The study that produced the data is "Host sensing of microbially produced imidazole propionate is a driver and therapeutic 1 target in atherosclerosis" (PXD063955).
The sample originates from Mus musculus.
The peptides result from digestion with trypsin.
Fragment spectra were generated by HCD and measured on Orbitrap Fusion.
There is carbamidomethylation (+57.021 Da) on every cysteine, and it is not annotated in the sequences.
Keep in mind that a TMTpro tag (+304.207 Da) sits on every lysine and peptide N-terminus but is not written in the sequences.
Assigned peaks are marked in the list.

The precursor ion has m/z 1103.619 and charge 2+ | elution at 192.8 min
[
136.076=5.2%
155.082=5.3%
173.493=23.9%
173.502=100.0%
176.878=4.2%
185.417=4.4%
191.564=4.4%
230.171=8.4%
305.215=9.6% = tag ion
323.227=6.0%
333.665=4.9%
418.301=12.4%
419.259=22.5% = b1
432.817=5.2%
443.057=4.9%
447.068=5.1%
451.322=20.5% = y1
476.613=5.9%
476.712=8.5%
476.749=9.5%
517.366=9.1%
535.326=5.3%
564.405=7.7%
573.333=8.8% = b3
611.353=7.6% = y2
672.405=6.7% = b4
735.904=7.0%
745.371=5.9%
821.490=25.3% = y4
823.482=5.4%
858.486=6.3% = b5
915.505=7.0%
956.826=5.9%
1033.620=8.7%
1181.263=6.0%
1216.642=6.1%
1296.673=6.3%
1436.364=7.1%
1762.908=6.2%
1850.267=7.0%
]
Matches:
* NPGVWLNTAQPLCK | 99%
Modifications: only the fixed ones
Elemental formula: C87[13C]14H162N22[15N]4O26S
Monoisotopic mass: 2205.2225 Da
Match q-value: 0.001
Source protein: Methyl-CpG-binding domain protein 3 (Mbd3, Q9Z2D8)
Position in protein: 203-216
Taxon: Mus musculus